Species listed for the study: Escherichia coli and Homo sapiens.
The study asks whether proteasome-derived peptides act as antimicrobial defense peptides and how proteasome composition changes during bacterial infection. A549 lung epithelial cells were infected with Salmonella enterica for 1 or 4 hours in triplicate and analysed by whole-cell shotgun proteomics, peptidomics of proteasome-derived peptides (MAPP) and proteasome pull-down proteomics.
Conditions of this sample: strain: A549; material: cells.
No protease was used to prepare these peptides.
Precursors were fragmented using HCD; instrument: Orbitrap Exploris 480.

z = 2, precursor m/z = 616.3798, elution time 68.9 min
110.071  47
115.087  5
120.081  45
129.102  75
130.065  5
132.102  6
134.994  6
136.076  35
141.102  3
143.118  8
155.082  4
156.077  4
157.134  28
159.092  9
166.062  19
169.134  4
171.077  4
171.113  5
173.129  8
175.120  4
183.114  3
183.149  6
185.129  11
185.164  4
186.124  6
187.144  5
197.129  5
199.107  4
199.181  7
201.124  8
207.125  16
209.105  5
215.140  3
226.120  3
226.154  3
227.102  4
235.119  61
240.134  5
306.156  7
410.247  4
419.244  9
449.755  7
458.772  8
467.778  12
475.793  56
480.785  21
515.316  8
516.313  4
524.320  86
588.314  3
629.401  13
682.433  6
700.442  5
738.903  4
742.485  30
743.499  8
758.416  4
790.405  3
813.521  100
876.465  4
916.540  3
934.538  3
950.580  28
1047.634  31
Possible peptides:
#1 ALPHAILRLDL, 99%
Mods: none | Formula: C57H98N16O14 | Mass error: +0.2 ppm | Matched intensity: 57% | Bonds covered: 7 of 10 | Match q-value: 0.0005
Identified fragments:
- 110.07: H immonium
- 132.10: y1
- 157.13: a2
- 185.13: b2
- 207.13: int. PH-CO
- 209.11: int. HA
- 235.12: int. PH
- 306.16: int. PHA
- 419.24: b4
- 475.79: y8(2+)
- 515.32: y9-H2O(2+)
- 516.31: y4
- 524.32: y9(2+)
- 629.40: y5
- 742.49: y6
- 813.52: y7
- 950.58: y8
- 1047.63: y9